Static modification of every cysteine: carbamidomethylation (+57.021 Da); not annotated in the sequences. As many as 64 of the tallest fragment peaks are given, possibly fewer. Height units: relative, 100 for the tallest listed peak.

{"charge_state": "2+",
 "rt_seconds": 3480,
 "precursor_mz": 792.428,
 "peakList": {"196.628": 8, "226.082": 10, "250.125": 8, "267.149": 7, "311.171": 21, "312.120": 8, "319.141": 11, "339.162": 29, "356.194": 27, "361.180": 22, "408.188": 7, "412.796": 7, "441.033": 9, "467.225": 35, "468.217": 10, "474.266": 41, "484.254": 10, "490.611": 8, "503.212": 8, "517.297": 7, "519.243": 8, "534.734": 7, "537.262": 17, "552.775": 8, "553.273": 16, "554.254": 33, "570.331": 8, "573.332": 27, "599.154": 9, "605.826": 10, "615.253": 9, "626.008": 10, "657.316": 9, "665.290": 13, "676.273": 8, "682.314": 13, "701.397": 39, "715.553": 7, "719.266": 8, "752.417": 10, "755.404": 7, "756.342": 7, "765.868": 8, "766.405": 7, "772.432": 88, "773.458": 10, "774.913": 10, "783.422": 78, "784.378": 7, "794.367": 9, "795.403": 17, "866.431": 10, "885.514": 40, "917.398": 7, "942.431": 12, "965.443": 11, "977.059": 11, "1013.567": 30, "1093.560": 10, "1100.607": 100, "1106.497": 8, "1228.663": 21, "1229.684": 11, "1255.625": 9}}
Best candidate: none found

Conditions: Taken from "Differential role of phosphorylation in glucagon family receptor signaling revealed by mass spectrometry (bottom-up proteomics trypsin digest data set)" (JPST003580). The origin of the sample is Homo sapiens. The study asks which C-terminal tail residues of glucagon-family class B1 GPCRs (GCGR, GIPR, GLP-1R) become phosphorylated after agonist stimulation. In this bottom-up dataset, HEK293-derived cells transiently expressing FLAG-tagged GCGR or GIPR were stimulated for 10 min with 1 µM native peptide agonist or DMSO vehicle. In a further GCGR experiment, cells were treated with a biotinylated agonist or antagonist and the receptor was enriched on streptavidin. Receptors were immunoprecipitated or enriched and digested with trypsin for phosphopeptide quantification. Recorded for this sample: strain: FreeStyle 293-F; material: cells; treatment: glucagon (1-29); dose: 1 µM; time: 10 min. Proteolytic enzyme: trypsin.